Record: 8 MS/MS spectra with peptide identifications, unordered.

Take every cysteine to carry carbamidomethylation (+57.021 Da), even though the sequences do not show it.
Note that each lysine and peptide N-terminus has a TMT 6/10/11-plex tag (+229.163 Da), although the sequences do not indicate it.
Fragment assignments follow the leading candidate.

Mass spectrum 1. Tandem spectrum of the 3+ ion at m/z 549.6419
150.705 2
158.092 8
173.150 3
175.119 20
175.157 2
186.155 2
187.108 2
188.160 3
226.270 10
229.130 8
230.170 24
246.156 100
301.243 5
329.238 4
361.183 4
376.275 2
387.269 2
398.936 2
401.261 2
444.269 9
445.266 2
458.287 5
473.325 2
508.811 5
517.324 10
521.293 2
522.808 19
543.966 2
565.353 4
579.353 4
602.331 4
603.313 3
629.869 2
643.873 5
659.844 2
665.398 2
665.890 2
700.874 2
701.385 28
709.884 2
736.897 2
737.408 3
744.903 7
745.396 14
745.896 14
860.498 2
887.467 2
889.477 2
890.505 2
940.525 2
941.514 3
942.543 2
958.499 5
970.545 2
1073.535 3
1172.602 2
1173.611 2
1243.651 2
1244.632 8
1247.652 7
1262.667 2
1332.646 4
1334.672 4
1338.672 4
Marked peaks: 175.119 -> y1 +R; 246.156 -> y2 +A; 361.183 -> y3 +D; 603.313 -> y5 +IE; 602.331 -> y8^2 +KNE; 659.844 -> y9^2 +D; 329.238 -> b1 +V; 444.269 -> b2 +D; 401.261 -> b3^2 +K; 458.287 -> b4^2 +N; 522.808 -> b5^2 +E; 579.353 -> b6^2 +I; 643.873 -> b7^2 +E; 701.385 -> b8^2 +D; 736.897 -> b9^2 +A; 158.092 -> y1-NH3; 229.130 -> y2-NH3; 301.243 -> a1; 543.966 -> precursor-NH3^3; 230.170 -> cleaved tag
Best hit: VDKNEIEDAR
Posterior probability: 0.99

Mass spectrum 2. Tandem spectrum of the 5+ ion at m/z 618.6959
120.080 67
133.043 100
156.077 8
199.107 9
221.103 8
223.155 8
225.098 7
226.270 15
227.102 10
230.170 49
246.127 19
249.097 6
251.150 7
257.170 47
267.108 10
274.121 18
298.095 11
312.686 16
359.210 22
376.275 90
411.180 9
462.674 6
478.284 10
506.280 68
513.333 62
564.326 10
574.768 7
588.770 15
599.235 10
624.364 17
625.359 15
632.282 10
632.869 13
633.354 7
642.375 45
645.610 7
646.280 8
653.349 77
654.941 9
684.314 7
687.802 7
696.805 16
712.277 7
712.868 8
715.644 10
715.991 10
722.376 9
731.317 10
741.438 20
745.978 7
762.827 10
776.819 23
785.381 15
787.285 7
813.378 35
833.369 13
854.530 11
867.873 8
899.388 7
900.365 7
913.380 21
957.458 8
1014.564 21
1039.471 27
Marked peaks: 376.275 -> y1 +K; 513.333 -> y2 +H; 257.170 -> y2^2; 642.375 -> y3 +E; 741.438 -> y4 +V; 854.530 -> y5 +L; 1014.564 -> y6 +C; 564.326 -> y7^2 +I; 712.868 -> y9^2 +CH; 957.458 -> y13^2; 359.210 -> b1 +E; 506.280 -> b2 +F; 653.349 -> b3 +F; 813.378 -> b4 +C; 1039.471 -> b6 +PE; 588.770 -> b7^2 +H; 632.282 -> b8^2 +S; 696.805 -> b9^2 +E; 776.819 -> b10^2 +C; 833.369 -> b11^2 +I; 913.380 -> b12^2 +C; 654.941 -> b13^3 +H; 745.978 -> b15^3 +IC; 624.364 -> y3-H2O; 312.686 -> y3-H2O^2; 687.802 -> b9-H2O^2; 478.284 -> a2; 625.359 -> a3; 785.381 -> a4; 199.107 -> internal PE-CO; 223.155 -> internal HI-CO; 225.098 -> internal HS; 227.102 -> internal PE; 246.127 -> internal CI-CO; 249.097 -> internal EH-H2O; 251.150 -> internal HI; 267.108 -> internal EH; 274.121 -> internal CI; 298.095 -> internal CH; 411.180 -> internal ICH; 120.080 -> imm F; 133.043 -> imm C(cam); 230.170 -> cleaved tag
Best hit: EFFCPEHSECICHICLVEHK
Posterior probability: 0.99

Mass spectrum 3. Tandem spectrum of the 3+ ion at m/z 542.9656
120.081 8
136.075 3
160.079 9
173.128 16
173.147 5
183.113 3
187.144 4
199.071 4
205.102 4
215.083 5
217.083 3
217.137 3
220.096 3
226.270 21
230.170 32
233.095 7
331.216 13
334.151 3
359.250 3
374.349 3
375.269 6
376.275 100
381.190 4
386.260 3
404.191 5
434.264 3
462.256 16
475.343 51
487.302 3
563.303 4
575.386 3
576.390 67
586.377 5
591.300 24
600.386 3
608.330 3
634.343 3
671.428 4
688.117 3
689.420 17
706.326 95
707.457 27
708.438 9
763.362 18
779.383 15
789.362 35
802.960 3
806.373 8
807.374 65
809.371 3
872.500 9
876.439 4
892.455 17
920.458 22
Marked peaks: 376.275 -> y1 +K; 475.343 -> y2 +V; 576.390 -> y3 +T; 331.216 -> b1 +T; 462.256 -> b2 +M; 591.300 -> b3 +E; 706.326 -> b4 +D; 807.374 -> b5 +T; 920.458 -> b6 +L; 359.250 -> y1-NH3; 689.420 -> y4-H2O; 789.362 -> b5-H2O; 434.264 -> a2; 563.303 -> a3; 779.383 -> a5; 199.071 -> internal DT-H2O; 215.083 -> internal MT-H2O; 217.083 -> internal DT; 233.095 -> internal MT; 230.170 -> cleaved tag
Best hit: TMEDTLMTVK
Posterior probability: 0.99

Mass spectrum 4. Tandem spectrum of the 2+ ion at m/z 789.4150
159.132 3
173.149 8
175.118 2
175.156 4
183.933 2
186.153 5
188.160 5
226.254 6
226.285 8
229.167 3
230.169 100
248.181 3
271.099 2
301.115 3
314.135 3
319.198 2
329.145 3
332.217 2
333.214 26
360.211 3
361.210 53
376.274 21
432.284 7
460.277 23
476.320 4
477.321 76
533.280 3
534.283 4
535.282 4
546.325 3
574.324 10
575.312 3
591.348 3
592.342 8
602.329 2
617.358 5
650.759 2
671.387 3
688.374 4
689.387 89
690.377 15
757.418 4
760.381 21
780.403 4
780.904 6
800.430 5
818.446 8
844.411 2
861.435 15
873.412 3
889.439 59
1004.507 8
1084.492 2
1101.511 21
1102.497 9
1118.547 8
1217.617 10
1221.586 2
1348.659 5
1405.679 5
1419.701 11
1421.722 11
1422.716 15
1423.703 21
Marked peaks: 376.274 -> y1 +K; 477.321 -> y2 +T; 592.342 -> y3 +D; 818.446 -> y5 +EP; 1004.507 -> y7 +DA; 1118.547 -> y8 +N; 1217.617 -> y9 +V; 361.210 -> b1 +M; 460.277 -> b2 +V; 574.324 -> b3 +N; 760.381 -> b5 +DA; 1101.511 -> b8 +EPD; 671.387 -> y4-H2O; 800.430 -> y5-H2O; 333.214 -> a1; 432.284 -> a2; 546.325 -> a3; 780.403 -> precursor-H2O^2; 780.904 -> precursor-NH3^2; 301.115 -> internal NDA; 314.135 -> internal PDT; 329.145 -> internal VND; 230.169 -> cleaved tag
Best hit: MVNDAEPDTK
Posterior probability: 0.99

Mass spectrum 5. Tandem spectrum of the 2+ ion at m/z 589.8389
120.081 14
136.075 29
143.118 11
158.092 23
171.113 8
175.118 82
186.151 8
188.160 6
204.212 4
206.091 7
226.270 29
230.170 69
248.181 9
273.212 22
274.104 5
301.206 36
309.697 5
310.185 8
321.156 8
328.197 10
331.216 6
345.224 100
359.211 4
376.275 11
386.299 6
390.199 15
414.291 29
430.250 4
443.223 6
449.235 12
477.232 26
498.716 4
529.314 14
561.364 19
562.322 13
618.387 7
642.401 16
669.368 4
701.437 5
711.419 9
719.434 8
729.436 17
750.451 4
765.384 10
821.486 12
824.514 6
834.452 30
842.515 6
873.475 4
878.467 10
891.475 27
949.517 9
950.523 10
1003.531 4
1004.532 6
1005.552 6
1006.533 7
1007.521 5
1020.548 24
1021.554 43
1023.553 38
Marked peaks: 175.118 -> y1 +R; 345.224 -> y3 +GI; 765.384 -> y7; 878.467 -> y8 +L; 301.206 -> b1 +A; 414.291 -> b2 +L; 561.364 -> b3 +F; 618.387 -> b4 +G; 719.434 -> b5 +T; 834.452 -> b6 +D; 891.475 -> b7 +G; 158.092 -> y1-NH3; 328.197 -> y3-NH3; 443.223 -> y4-NH3; 873.475 -> b7-H2O; 273.212 -> a1; 386.299 -> a2; 143.118 -> internal GI-CO; 171.113 -> internal GI; 274.104 -> internal GTD; 120.081 -> imm F; 230.170 -> cleaved tag
Best hit: ALFGTDGIR
Posterior probability: 0.99

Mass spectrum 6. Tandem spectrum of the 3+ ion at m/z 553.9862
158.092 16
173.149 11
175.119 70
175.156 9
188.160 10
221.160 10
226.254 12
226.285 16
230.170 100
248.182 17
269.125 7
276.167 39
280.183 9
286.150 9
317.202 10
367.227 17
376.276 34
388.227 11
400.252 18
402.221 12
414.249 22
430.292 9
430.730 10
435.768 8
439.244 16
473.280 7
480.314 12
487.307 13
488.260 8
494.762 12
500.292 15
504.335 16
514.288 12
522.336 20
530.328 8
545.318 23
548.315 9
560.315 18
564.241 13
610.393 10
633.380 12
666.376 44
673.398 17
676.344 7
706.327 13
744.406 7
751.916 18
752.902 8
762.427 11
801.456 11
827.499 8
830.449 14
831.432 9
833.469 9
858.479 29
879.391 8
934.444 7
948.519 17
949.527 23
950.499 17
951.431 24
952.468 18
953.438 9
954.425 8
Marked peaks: 376.276 -> y1 +K; 504.335 -> y2 +Q; 633.380 -> y3 +E; 762.427 -> y4 +E; 833.469 -> y5 +A; 827.499 -> b5; 414.249 -> b5^2; 514.288 -> b7^2 +AE; 487.307 -> y2-NH3; 744.406 -> y4-H2O; 610.393 -> b3-NH3; 548.315 -> precursor-NH3^3; 230.170 -> cleaved tag
Best hit: RLQAEAEEQK
Posterior probability: 0.99

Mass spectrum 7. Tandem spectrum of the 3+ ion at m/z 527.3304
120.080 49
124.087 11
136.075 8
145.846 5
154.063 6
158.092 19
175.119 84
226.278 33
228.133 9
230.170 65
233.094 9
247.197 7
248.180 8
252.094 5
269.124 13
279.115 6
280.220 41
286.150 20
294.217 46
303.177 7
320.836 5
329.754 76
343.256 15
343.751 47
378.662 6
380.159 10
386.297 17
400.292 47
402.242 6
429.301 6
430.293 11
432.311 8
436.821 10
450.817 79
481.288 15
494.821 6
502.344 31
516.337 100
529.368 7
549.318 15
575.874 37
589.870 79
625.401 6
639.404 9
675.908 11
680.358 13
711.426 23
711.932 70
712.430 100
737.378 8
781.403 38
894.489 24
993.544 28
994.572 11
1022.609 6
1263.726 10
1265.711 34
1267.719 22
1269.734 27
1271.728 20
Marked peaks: 175.119 -> y1 +R; 303.177 -> y2 +Q; 402.242 -> y3 +V; 549.318 -> y4 +F; 680.358 -> y5 +M; 781.403 -> y6 +T; 894.489 -> y7 +I; 993.544 -> y8 +V; 294.217 -> b1^2 +K; 343.751 -> b2^2 +V; 400.292 -> b3^2 +I; 450.817 -> b4^2 +T; 516.337 -> b5^2 +M; 589.870 -> b6^2 +F; 639.404 -> b7^2 +V; 158.092 -> y1-NH3; 286.150 -> y2-NH3; 228.133 -> internal VQ; 233.094 -> internal TM; 279.115 -> internal MF; 120.080 -> imm F; 230.170 -> cleaved tag
Best hit: KVITMFVQR
Posterior probability: 0.99

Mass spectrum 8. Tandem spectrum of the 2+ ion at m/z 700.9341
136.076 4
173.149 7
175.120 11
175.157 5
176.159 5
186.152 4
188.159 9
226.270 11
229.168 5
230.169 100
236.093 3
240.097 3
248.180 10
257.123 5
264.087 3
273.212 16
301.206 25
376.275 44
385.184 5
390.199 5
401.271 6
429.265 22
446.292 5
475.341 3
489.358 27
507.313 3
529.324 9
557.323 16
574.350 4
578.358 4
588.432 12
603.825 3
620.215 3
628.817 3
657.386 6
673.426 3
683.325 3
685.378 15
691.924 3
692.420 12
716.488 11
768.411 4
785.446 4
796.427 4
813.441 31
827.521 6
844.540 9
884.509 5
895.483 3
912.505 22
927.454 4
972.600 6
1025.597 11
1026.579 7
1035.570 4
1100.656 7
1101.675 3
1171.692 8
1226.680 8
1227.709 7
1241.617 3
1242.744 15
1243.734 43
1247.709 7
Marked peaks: 376.275 -> y1 +K; 489.358 -> y2 +L; 588.432 -> y3 +V; 716.488 -> y4 +Q; 844.540 -> y5 +Q; 972.600 -> y6 +Q; 1100.656 -> y7 +Q; 301.206 -> b1 +A; 429.265 -> b2 +Q; 557.323 -> b3 +Q; 685.378 -> b4 +Q; 813.441 -> b5 +Q; 912.505 -> b6 +V; 1025.597 -> b7 +L; 827.521 -> y5-NH3; 895.483 -> b6-NH3; 273.212 -> a1; 401.271 -> a2; 529.324 -> a3; 657.386 -> a4; 785.446 -> a5; 884.509 -> a6; 691.924 -> precursor-H2O^2; 692.420 -> precursor-NH3^2; 257.123 -> internal QQ; 385.184 -> internal QQQ; 230.169 -> cleaved tag
Best hit: AQQQQVLK
Posterior probability: 0.99

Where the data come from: This sample is of Homo sapiens origin. Proteins were proteolysed with trypsin. Note that the data were acquired on Orbitrap Fusion with HCD fragmentation.